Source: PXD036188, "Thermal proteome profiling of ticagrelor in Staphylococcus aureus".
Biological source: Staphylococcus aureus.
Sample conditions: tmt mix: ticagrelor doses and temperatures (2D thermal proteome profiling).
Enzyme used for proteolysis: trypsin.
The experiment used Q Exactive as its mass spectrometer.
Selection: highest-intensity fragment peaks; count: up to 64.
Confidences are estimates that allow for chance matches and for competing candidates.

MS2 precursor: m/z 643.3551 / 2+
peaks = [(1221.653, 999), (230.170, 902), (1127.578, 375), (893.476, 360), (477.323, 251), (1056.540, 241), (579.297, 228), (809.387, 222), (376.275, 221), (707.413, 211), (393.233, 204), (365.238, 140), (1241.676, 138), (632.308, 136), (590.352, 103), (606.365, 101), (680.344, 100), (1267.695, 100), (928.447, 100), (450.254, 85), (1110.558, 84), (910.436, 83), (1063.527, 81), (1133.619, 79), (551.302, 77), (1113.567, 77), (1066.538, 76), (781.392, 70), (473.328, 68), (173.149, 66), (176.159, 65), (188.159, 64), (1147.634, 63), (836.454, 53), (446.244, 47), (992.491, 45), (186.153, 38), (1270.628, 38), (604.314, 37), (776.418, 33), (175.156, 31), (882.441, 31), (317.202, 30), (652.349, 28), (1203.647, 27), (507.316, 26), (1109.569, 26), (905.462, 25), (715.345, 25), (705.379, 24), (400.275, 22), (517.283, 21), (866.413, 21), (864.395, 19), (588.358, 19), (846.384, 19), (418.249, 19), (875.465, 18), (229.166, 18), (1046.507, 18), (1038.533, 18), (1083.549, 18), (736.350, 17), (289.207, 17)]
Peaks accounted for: 376.275 y1 +K(+229.16) | 477.323 y2 +T | 606.365 y3 +E | 707.413 y4 +T | 836.454 y5 +E | 893.476 y6 +G | 393.233 b1 +(+229.16)-Y | 450.254 b2 +G | 579.297 b3 +E | 680.344 b4 +T | 809.387 b5 +E | 910.436 b6 +T | 588.358 y3-H2O | 875.465 y6-H2O | 365.238 a1 | 551.302 a3 | 652.349 a4 | 781.392 a5 | 882.441 a6 | 230.170 cleaved tag
Peptide matches:
* (+229.16)-YGETETK(+229.16) (confidence 99%)
Molecular formula: C51[13C]8H94N10[15N]2O19; Precursor error: -0.8 ppm; Intensity explained: 49%; Bonds covered: 6 of 6; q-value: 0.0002; Measured neutral mass: 1284.696 Da; Residues whose order the peaks leave open: none